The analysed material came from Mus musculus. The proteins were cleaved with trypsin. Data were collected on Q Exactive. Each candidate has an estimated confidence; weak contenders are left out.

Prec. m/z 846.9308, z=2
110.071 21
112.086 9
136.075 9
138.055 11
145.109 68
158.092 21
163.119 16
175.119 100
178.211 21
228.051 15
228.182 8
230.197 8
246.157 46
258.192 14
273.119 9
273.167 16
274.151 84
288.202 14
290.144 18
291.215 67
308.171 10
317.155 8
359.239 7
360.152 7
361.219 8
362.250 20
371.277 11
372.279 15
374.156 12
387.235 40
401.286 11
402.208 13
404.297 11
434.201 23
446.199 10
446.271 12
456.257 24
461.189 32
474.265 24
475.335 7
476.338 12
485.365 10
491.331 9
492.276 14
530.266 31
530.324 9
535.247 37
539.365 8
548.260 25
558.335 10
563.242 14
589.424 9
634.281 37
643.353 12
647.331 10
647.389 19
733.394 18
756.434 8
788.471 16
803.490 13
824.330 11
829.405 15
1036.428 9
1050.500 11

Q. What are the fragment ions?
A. 175.119 [y1+ +R] | 290.144 [y2+ +D] | 535.247 [y5+ +SAS] | 824.330 [y8+ +SSD] | 1050.500 [y10+ +LL] | 273.167 [b1+ +(itraq4)-Q] | 402.208 [b2+ +E] | 530.266 [b3+ +Q] | 643.353 [b4+ +I] | 756.434 [b5+ +L] | 158.092 [y1-NH3+] | 273.119 [y2-NH3+] | 360.152 [y3-NH3+] | 112.086 [Imm-R-NH3] | 145.109 [intact tag]

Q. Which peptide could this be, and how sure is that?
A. (itraq4)-QEQILLSSDSASDR
Confidence: confident, 99%

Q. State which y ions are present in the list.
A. y1, y2, y5, y8 and y10.